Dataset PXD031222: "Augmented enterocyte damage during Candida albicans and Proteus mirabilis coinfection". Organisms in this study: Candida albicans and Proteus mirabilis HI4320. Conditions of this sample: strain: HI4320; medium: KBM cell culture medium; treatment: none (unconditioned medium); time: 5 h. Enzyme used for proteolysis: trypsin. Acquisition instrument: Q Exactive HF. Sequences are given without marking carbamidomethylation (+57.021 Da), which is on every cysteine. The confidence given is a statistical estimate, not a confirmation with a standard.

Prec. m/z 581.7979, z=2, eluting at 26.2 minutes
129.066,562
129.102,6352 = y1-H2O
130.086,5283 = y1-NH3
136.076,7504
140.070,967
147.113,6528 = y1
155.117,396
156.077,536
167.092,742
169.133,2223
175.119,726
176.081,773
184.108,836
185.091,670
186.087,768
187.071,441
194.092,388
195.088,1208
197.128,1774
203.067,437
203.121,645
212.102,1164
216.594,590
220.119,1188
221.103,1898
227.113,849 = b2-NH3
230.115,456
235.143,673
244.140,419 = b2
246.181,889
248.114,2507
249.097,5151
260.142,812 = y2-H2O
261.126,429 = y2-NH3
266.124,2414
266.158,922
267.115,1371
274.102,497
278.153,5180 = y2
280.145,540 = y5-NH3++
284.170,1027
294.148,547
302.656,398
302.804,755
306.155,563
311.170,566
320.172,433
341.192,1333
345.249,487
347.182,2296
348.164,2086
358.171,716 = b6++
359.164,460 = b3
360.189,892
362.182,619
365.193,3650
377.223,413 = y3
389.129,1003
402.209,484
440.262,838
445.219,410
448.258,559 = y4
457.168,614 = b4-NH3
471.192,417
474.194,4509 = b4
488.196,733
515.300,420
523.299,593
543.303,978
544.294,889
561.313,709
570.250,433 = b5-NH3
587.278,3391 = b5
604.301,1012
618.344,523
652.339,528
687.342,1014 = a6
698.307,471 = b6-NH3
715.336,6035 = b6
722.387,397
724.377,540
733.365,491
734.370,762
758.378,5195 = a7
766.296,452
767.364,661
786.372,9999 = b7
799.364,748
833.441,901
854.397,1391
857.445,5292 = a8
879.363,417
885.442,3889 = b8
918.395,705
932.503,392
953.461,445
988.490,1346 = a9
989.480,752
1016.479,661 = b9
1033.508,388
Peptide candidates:
* SRDDLQAVMK - 0.99
Modified residues: none | Explained intensity: 48% | Bonds covered: 8 of 9 | From protein: Nucleotide-binding protein PMI0103 (PMI0103, B4EU40)
Likely interfering peptide: QHVPVYVSDEM[+15.9949]VGHK [z=3] - b2 266.124, y2 284.170, y3 341.192, b3 365.193, y4 440.262, b5 561.313, b6 724.377, y8 918.395